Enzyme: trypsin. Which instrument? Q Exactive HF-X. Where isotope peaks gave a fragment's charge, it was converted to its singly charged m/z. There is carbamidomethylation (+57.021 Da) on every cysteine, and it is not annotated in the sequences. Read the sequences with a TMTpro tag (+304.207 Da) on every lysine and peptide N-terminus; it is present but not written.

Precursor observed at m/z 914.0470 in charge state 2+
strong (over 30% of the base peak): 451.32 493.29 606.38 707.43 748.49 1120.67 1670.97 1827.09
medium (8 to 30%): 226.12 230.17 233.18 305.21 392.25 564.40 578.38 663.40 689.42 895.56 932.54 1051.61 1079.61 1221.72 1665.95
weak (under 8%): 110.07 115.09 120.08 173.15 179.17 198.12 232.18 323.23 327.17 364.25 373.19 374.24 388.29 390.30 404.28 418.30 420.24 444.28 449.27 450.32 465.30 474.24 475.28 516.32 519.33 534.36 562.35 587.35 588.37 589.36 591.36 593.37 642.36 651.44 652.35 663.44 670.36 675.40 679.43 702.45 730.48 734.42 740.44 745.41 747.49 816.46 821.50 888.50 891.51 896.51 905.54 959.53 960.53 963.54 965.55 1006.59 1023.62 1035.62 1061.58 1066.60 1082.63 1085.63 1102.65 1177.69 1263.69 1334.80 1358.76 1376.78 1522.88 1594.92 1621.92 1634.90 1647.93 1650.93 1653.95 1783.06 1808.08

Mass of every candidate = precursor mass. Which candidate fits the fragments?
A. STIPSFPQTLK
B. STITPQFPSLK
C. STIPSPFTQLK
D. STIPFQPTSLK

Answer: B (STITPQFPSLK).

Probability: 99%
Assignments: 120.08 immonium F | 198.12 internal PQ-CO | 226.12 internal PQ | 305.21 tag ion | 327.17 internal TPQ | 364.25 a1 | 373.19 internal PQF | 392.25 b1 | 451.32 y1 | 465.30 a2 | 474.24 internal TPQF | 475.28 b2-H2O | 493.29 b2 | 564.40 y2 | 578.38 a3 | 588.37 b3-H2O | 606.38 b3 | 651.44 y3 | 670.36 internal PQFPSL | 679.43 a4 | 689.42 b4-H2O | 707.43 b4 | 730.48 y4-H2O | 748.49 y4 | 895.56 y5 | 932.54 b6 | 1006.59 y6-NH3 | 1023.62 y6 | 1051.61 a7 | 1079.61 b7 | 1102.65 y7-H2O | 1120.67 y7 | 1221.72 y8 | 1263.69 b9 | 1334.80 y9 | 1358.76 b10-H2O | 1376.78 b10 | 1827.09 precursor